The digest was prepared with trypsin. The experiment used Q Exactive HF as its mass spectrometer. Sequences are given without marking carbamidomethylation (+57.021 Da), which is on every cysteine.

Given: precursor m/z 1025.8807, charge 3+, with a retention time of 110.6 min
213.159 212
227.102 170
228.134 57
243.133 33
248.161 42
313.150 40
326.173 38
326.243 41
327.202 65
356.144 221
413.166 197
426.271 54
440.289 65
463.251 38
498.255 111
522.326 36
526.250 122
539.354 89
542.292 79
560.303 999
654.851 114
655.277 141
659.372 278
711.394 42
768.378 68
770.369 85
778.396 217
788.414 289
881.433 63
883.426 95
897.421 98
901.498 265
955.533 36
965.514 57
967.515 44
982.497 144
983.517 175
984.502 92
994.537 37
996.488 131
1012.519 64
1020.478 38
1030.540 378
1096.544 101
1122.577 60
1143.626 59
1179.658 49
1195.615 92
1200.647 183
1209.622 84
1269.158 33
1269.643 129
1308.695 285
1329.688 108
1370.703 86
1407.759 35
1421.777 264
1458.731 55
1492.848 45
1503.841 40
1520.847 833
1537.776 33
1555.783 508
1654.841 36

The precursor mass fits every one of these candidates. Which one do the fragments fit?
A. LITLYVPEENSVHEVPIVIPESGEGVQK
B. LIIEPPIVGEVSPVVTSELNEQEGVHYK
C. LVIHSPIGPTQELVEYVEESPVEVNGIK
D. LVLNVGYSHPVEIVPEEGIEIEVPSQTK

Answer D: LVLNVGYSHPVEIVPEEGIEIEVPSQTK. The number of matched b and y ions is 2 for A, 0 for B, 3 for C and 24 for D.

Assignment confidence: 99%
Explained peaks:
ion	m/z
y2	248.161
y4	463.251
y5	560.303
y6	659.372
y7	788.414
y8	901.498
y9	1030.540
y10	1143.626
y11	1200.647
y12	1329.688
y13	1458.731
y14	1555.783
y14(2+)	778.396
y15	1654.841
b2	213.159
b3	326.243
b4	440.289
b5	539.354
b11	1179.658
b12	1308.695
b12(2+)	654.851
b13	1421.777
b13(2+)	711.394
b14	1520.847
y5-H2O	542.292
y14-H2O	1537.776
b5-NH3	522.326
b9-H2O	965.514
a14	1492.848
int PE	227.102
int LN	228.134
int EI	243.133
int PSQ	313.150
int PVE	326.173
int VLN	327.202
int PEE	356.144
int PEEG	413.166
int VLNV	426.271
int PEEGI	526.250